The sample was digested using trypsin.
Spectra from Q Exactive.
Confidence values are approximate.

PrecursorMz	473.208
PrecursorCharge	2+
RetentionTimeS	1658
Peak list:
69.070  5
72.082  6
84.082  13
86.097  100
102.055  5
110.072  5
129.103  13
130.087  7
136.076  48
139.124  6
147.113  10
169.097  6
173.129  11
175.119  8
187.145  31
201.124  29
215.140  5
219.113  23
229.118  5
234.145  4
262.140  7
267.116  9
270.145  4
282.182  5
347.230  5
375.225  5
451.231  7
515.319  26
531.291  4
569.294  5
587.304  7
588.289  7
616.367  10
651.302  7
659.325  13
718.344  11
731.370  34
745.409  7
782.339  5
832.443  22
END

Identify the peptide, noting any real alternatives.
YMEM[+15.9949]IDK 0.95

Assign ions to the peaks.
84.082 [Imm-K-NH3]; 86.097 [Imm-L/I]; 102.055 [Imm-E]; 129.103 [y1-H2O]; 130.087 [y1-NH3]; 136.076 [Imm-Y]; 147.113 [y1]; 262.140 [y2]; 267.116 [a2]; 375.225 [y3]; 587.304 [y5-CH4SO]; 651.302 [y5]; 718.344 [y6-CH4SO]; 782.339 [y6]
Probable co-eluting peptide: ISETPALSK/2 at m/z 473.27, with 201.124 [b2]; 234.145 [y2]; 347.230 [y3]; 515.319 [y5]; 616.367 [y6]; 745.409 [y7]; 832.443 [y8]